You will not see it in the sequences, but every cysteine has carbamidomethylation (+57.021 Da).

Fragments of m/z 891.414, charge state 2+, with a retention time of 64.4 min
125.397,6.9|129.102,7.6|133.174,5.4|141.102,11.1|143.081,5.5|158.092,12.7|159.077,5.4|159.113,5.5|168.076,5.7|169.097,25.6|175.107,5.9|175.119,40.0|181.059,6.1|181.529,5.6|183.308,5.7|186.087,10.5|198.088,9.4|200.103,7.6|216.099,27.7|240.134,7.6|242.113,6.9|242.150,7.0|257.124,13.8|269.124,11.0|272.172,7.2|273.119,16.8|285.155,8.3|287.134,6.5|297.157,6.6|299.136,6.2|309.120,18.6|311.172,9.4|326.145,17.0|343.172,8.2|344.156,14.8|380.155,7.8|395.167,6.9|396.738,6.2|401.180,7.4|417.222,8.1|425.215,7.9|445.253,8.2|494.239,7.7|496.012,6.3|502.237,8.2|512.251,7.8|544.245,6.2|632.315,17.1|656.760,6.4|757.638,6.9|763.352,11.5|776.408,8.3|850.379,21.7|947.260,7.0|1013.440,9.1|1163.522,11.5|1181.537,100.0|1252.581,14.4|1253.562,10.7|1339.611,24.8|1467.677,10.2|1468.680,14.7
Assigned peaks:
ion	m/z
y1	175.119
y5	417.222
y8	632.315
y9	763.352
y10	850.379
y11	1013.440
y13	1181.537
y14	1252.581
y15	1339.611
y17	1467.677
y1-NH3	158.092
y4-NH3	343.172
y13-H2O	1163.522
b2-H2O	169.097
b3-H2O	297.157
b5-H2O	425.215
b6-H2O	512.251
a2	159.113
internal AS	159.077
internal QG	186.087
internal SQ-H2O	198.088
internal SQ	216.099
internal APA	240.134
internal QGA	257.124
internal SQG	273.119
internal GASA	287.134
internal SQGA	344.156
y17 isotope	1468.680
Assignment: VSQGASAPAYSMGGTGAGGR - near certain, 99%
Mods: none | Share of listed intensity explained: 64% | Bonds covered: 10 of 19 | Protein: Uncharacterized protein (CHLRE_12g538050v5, A0A2K3D5A7) | Organism: Chlamydomonas reinhardtii | Precursor neutral mass: 1780.813 Da | Order not shown by the fragments: V1-Q3, G4-A5, P8-A9, G13-T15, G16-G19

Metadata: Sample organism: Chlamydomonas reinhardtii. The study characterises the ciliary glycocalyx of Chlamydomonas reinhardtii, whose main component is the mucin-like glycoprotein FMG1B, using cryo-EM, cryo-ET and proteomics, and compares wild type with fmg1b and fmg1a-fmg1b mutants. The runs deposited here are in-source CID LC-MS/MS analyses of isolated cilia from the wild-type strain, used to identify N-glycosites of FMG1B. Isolated cilia lysed in Tris/SDS buffer with sonication, 60 µg protein digested with trypsin and desalted; nano-LC on a 50 cm C18 column, Q Exactive HF, in-source collision-induced dissociation MS/MS for N-glycopeptide identification. Sample details: strain: M32; genotype: wild type; material: isolated cilia. Digestion of the proteins employed trypsin. Setup: Q Exactive HF, HCD.